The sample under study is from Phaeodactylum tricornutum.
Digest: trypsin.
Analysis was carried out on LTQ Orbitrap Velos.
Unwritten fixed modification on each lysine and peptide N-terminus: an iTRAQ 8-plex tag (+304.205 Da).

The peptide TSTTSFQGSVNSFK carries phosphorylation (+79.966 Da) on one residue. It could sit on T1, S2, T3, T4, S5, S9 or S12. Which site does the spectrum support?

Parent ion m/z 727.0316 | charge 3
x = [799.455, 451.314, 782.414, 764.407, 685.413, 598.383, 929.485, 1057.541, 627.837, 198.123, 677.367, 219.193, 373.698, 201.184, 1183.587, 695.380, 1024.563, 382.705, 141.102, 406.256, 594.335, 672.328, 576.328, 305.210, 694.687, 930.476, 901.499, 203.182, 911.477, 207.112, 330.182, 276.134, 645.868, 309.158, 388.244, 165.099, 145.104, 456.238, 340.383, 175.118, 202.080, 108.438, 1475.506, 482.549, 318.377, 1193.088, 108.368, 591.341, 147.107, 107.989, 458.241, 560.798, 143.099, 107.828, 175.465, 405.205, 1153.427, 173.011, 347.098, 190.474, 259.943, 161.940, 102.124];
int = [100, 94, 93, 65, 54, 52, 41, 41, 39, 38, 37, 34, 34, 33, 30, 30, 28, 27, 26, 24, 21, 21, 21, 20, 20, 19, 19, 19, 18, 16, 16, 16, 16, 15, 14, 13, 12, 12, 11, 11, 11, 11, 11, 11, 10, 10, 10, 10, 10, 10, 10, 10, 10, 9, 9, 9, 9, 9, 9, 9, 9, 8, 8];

TSTTSFQGS(ph)VNSFK, modified at S9. There is a fit between y3 at 685.413 and y4 at 799.455 and S9, and none between y3 at 685.413 and y4 at 799.455 and S12. Checked against b5 at 782.414, b6 at 929.485 and b7 at 1057.541: S9 fits, no fit for S5. It is S9, and not T4, that fits b5 at 782.414, b6 at 929.485 and b7 at 1057.541.

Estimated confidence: 99%
Annotated peaks: 799.455 (y4), 451.314 (y1), 782.414 (b5), 764.407 (b5-H2O), 685.413 (y3), 598.383 (y2), 929.485 (b6), 1057.541 (b7), 677.367 (b4-H2O), 1183.587 (b9-H3PO4), 695.380 (b4), 1024.563 (y7-H3PO4), 406.256 (b1), 594.335 (b3), 576.328 (b3-H2O), 305.210 (cleaved tag), 911.477 (b6-H2O), 276.134 (internal-FQ), 202.080 (internal-NS)